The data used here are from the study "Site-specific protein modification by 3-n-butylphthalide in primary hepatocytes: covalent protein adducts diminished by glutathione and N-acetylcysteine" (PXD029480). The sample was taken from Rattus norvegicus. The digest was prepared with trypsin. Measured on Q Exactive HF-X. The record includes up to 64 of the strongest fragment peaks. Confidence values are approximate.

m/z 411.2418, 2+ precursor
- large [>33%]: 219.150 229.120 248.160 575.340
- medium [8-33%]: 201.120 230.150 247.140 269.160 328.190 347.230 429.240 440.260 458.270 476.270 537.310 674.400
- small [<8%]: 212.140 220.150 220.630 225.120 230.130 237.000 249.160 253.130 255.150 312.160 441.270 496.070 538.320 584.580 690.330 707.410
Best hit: FVVEVTK
How sure: secure
Other possibilities: none close
Modified residues: none
Monoisotopic mass: 820.4695 Da
Share of listed intensity explained: 67%
Cleavages seen: 5 of 6
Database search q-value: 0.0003
Protein: Complement component 1 Q subcomponent-binding protein, mitochondrial (C1qbp, O35796)
Protein positions: 166-172
Species: Rattus norvegicus
Precursor neutral mass: 820.469 Da
Termini: one end was not made by the enzyme
Peak labels: 219.150 -> a2; 229.120 -> VE internal; 230.130 -> y4-NH3(2+); 230.150 -> y2-H2O; 247.140 -> b2; 248.160 -> y2; 347.230 -> y3; 458.270 -> y4-H2O; 476.270 -> y4; 575.340 -> y5; 674.400 -> y6